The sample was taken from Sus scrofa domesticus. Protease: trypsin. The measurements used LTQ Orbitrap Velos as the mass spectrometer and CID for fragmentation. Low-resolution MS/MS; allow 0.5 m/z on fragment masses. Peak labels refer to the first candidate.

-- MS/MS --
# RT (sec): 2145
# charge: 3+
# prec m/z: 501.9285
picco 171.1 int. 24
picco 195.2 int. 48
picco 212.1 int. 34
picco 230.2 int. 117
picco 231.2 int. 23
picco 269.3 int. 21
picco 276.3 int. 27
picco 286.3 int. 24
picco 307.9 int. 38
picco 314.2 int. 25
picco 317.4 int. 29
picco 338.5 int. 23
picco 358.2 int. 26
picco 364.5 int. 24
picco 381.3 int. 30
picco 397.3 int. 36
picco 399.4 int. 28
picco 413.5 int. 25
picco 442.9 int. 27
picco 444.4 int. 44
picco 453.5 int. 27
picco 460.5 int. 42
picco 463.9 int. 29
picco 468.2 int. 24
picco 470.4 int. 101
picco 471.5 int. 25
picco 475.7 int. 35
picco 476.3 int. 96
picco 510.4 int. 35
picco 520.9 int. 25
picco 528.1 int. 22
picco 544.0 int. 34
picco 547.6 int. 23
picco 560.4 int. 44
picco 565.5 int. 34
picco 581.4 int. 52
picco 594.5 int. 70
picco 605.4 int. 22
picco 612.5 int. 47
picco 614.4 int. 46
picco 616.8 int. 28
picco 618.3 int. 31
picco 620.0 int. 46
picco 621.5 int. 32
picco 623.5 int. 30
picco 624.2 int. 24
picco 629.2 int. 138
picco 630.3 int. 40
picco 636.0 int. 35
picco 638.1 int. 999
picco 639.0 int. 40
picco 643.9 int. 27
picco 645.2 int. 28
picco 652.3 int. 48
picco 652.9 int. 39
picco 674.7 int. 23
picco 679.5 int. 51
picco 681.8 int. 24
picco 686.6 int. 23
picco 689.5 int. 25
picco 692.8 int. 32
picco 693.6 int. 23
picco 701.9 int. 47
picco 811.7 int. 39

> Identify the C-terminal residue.
K = lysine.

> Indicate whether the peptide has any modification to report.
Nope.

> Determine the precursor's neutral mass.
Multiplying (m/z − 1.00728) by 3 gives a neutral mass of 1502.764 Da.

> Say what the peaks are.
230.2 [b2] | 381.3 [y3] | 470.4 [y8++] | 476.3 [y4-H2O] | 629.2 [y11-H2O++ or y11-NH3++] | 638.1 [y11++]

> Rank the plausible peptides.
{"TQSTFKSTEISFK": "secure"}

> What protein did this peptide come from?
Fatty acid-binding protein, heart (FABP3, O02772), residues 54 to 66; it is shared, with other genes numbering 6.

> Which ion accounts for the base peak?
m/z 638.1 represents y11++, namely the last 11 residues (STFKSTEISFK), charge 2+.